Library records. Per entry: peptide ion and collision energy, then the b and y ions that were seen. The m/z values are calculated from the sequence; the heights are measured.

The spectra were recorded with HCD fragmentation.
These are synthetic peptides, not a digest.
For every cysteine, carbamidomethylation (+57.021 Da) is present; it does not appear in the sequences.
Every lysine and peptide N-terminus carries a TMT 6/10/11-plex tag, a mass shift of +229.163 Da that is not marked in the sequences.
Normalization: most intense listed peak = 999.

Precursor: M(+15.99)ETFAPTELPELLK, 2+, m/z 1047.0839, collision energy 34
828.5392 = 999 y5
376.2757 = 839 y1
1268.7664 = 569 y9
825.4014 = 440 b5
602.4438 = 330 y3
489.3598 = 320 y2
941.6233 = 240 y6
754.3643 = 210 b4
607.2959 = 160 b3
377.2056 = 130 b1
506.2482 = 130 b2
1339.8035 = 130 y10
1265.6285 = 100 b9
1152.5444 = 60 b8
1070.6659 = 50 y7
731.4865 = 40 y4
1171.7135 = 40 y8
1486.8718 = 40 y11

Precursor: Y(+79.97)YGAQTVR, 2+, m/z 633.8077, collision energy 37
175.1190 = 999 y1
764.3218 = 200 b4
693.2847 = 160 b3
892.3804 = 140 b5
274.1874 = 110 y2
473.1999 = 110 b1
375.2350 = 100 y3
794.4155 = 100 y7
1092.4965 = 80 b7
631.3522 = 70 y6
503.2936 = 60 y4
574.3307 = 60 y5
636.2632 = 60 b2
993.4280 = 40 b6

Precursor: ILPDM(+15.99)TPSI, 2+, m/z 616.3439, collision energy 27
316.1867 = 999 y3
916.5011 = 929 b6
456.3383 = 260 b2
815.4534 = 160 b5
668.4180 = 120 b4
219.1339 = 80 y2
417.2344 = 80 y4
343.2543 = 40 b1
776.3495 = 40 y7
132.1019 = 10 y1
1100.5859 = 10 b8

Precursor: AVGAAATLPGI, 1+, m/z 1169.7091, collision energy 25
884.5403 = 999 b8
771.4562 = 420 b7
670.4086 = 210 b6
599.3714 = 130 b5
528.3343 = 70 b4
400.2757 = 50 b2
286.1761 = 30 y3
301.2073 = 20 b1
457.2972 = 20 b3
1038.6145 = 20 b10
399.2602 = 10 y4
981.5930 = 10 b9

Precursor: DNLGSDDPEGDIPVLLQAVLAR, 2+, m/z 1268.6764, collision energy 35
946.4315 = 999 b7
1590.9214 = 899 y15
1192.7776 = 440 y11
831.4046 = 330 b6
1079.6935 = 310 y10
1344.5753 = 300 b11
572.3242 = 160 b3
1364.8260 = 150 y13
1457.6593 = 150 b12
345.1971 = 140 b1
459.2401 = 140 b2
1705.9484 = 130 y16
629.3456 = 90 b4
175.1190 = 70 y1
1172.5269 = 70 b9
770.4883 = 60 y7
883.5724 = 60 y8
1965.0287 = 60 y19
529.3456 = 50 y5
657.4042 = 50 y6
716.3776 = 50 b5
1653.7805 = 40 b14
359.2401 = 30 y3
458.3085 = 30 y4
1307.8046 = 30 y12
246.1561 = 20 y2
982.6407 = 20 y9
1229.5483 = 20 b10
1493.8687 = 20 y14
1820.9752 = 20 y17
1908.0073 = 20 y18
1766.8646 = 10 b15
1879.9486 = 10 b16

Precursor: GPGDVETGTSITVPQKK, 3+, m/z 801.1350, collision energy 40
556.2928 = 999 b4
958.6450 = 869 y4
479.8261 = 679 y4++
784.4039 = 460 b6
655.3613 = 380 b5
376.2757 = 230 y1
287.1917 = 210 b1
733.5336 = 150 y2
885.4515 = 130 b7
942.4730 = 130 b8
1130.5527 = 110 b10
529.3604 = 80 y5++
1043.5206 = 80 b9
1057.7134 = 80 y5
441.2659 = 70 b3
861.5922 = 70 y3
1158.7611 = 70 y6
579.8842 = 50 y6++
1243.6367 = 30 b11
1344.6844 = 30 b12
367.2704 = 20 y2++
384.2444 = 20 b2
431.2997 = 20 y3++
730.4661 = 20 y9++
809.5006 = 20 y11++
1443.7528 = 20 b13
636.4262 = 10 y7++
679.9422 = 10 y8++
758.9768 = 10 y10++
1271.8451 = 10 y7
1358.8772 = 10 y8

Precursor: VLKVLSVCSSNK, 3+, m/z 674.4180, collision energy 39
400.2939 = 999 b3++
329.2386 = 919 b1
449.8281 = 839 b4++
549.8862 = 659 b6++
824.4134 = 639 y5
376.2757 = 609 y1
506.3702 = 599 b5++
442.3227 = 519 b2
664.3827 = 490 y4
1010.5138 = 490 y7
577.3507 = 370 y3
799.5806 = 370 b3
490.3187 = 360 y2
1123.5979 = 290 y8
898.6490 = 260 b4
923.4818 = 210 y6
1011.7330 = 180 b5
599.4204 = 140 b7++
1222.6663 = 140 y9
679.4357 = 130 b8++
847.0078 = 130 y11++
1098.7651 = 120 b6
790.4658 = 60 y10++
722.9517 = 50 b9++
1197.8335 = 40 b7

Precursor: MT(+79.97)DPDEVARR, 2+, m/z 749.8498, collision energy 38
175.1190 = 999 y1
842.4479 = 689 y7
657.2516 = 280 b3
361.2107 = 270 b1
630.3682 = 260 y5
421.7276 = 150 y7++
501.3256 = 70 y4
331.2201 = 50 y2

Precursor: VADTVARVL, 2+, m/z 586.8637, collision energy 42
616.3503 = 999 b4
658.4246 = 999 y6
515.3027 = 949 b3
715.4188 = 569 b5
471.7821 = 539 b7++
329.2386 = 490 b1
844.4887 = 370 y8
786.4559 = 300 b6
400.2757 = 240 b2
231.1703 = 200 y2
773.4516 = 130 y7
458.3085 = 120 y4
387.2714 = 110 y3
557.3770 = 100 y5
132.1019 = 60 y1
521.3163 = 40 b8++

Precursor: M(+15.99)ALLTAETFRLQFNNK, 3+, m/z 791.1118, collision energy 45
376.2757 = 999 y1
751.4300 = 370 y4
604.3616 = 350 y3
490.3187 = 300 y2
879.4886 = 230 y5
992.5726 = 190 y6
975.5382 = 160 b7
377.2056 = 140 b1
561.3268 = 140 b3
448.2427 = 130 b2
648.3747 = 120 y8++
798.9384 = 110 y11++
698.8986 = 100 y9++
998.0649 = 80 y15++
1076.5859 = 70 b8
1379.7555 = 70 b10
674.4108 = 60 b4
849.4623 = 60 y12++
941.5084 = 50 b14++
1295.7422 = 50 y8
763.4199 = 40 y10++
775.4586 = 40 b5
846.4957 = 40 b6
1697.9172 = 40 y12